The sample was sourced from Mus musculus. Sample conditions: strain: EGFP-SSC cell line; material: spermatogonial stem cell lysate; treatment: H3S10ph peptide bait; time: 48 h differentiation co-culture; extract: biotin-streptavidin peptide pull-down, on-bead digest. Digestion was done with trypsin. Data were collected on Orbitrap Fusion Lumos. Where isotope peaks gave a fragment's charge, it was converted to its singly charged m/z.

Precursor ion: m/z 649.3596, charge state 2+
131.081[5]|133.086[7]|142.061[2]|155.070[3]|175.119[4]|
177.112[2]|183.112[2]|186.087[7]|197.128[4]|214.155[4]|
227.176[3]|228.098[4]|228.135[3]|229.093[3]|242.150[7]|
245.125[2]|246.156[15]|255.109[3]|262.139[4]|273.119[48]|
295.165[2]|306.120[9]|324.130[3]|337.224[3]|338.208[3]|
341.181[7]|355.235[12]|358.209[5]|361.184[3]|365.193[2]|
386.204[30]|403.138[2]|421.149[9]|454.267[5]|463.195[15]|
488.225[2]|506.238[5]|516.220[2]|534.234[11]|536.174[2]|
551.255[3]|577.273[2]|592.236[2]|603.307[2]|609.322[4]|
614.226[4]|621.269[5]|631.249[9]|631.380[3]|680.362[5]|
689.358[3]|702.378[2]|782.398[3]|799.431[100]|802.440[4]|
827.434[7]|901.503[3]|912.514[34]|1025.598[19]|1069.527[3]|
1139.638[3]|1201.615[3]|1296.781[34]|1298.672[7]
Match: (+57.02)-TNIIPVIEDAR (confidence 0.70) or (+57.02)-TNIIPVLEDAR (confidence 0.20)
Measured neutral mass: 1296.705 Da
Fragment annotation, assuming the first:
131.081[5] = a1|133.086[7] = ?|142.061[2] = ?|155.070[3] = ?|175.119[4] = y1|
177.112[2] = ?|183.112[2] = ?|186.087[7] = ?|197.128[4] = int. PV|214.155[4] = ?|
227.176[3] = int. II|228.098[4] = ?|228.135[3] = int. NI|229.093[3] = ?|242.150[7] = ?|
245.125[2] = a2|246.156[15] = y2|255.109[3] = b2-H2O|262.139[4] = ?|273.119[48] = b2|
295.165[2] = ?|306.120[9] = ?|324.130[3] = ?|337.224[3] = ?|338.208[3] = ?|
341.181[7] = ?|355.235[12] = ?|358.209[5] = a3|361.184[3] = y3|365.193[2] = ?|
386.204[30] = b3|403.138[2] = ?|421.149[9] = ?|454.267[5] = ?|463.195[15] = ?|
488.225[2] = ?|506.238[5] = ?|516.220[2] = ?|534.234[11] = ?|536.174[2] = ?|
551.255[3] = ?|577.273[2] = ?|592.236[2] = ?|603.307[2] = y5|609.322[4] = ?|
614.226[4] = ?|621.269[5] = ?|631.249[9] = ?|631.380[3] = ?|680.362[5] = ?|
689.358[3] = ?|702.378[2] = y6|782.398[3] = y7-NH3|799.431[100] = y7|802.440[4] = ?|
827.434[7] = ?|901.503[3] = ?|912.514[34] = y8|1025.598[19] = y9|1069.527[3] = ?|
1139.638[3] = y10|1201.615[3] = ?|1296.781[34] = ?|1298.672[7] = ?